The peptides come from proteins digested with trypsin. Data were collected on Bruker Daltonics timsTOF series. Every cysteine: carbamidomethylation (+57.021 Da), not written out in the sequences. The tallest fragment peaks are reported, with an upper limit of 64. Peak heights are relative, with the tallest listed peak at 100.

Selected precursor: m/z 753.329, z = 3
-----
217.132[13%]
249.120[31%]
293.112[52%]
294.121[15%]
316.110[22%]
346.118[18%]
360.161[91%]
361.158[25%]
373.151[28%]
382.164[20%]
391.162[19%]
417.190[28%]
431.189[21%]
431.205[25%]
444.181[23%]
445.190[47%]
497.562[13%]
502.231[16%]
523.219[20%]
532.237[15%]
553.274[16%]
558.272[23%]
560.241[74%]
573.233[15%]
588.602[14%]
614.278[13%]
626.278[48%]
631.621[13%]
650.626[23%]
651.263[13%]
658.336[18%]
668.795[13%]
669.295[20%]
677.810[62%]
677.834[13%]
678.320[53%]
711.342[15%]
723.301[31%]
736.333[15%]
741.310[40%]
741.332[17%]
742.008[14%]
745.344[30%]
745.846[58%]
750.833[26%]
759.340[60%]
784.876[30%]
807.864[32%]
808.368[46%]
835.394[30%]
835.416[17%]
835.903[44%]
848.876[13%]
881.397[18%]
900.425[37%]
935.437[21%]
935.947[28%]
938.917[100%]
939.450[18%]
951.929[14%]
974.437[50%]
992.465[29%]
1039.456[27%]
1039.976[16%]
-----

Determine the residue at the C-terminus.
Tyrosine, i.e. Y.

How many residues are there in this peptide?
19 residues.

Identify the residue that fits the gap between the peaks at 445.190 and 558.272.
A difference of 113.082 is observed; it matches leucine or isoleucine (L/I), residue mass 113.084.

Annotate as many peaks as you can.
* 938.917 = b16 2+
* 560.241 = PFN(deam)AE internal
* 677.810 = b12 2+
* 759.340 = b13 2+
* 293.112 = y2-H2O
* 974.437 = b17 2+
* 445.190 = b4
* 808.368 = b14 2+ isotope
* 741.310 = y6
* 807.864 = b14 2+
* 723.301 = y6-H2O
* 417.190 = a4
* 750.833 = b13-NH3 2+
* 558.272 = b5
* 523.219 = DYPF internal
* 669.295 = b6-NH3
* 382.164 = y3
* 881.397 = b15 2+
* 346.118 = b3
* 668.795 = b12-H2O 2+

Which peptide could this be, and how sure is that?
{"ACNVLQSSHLEDYPFN(deam)AEY": "probable"}

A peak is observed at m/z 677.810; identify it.
m/z 677.810, ion b12 2+, the first 12 residues (ACNVLQSSHLED), charge 2+.

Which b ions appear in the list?
b3, b4, b5, b12, b13, b14, b15, b16 and b17.

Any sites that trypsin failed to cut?
None.

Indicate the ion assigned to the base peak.
m/z 938.917 is labelled b16 2+, which refers to the first 16 residues (ACNVLQSSHLEDYPFN), charge 2+.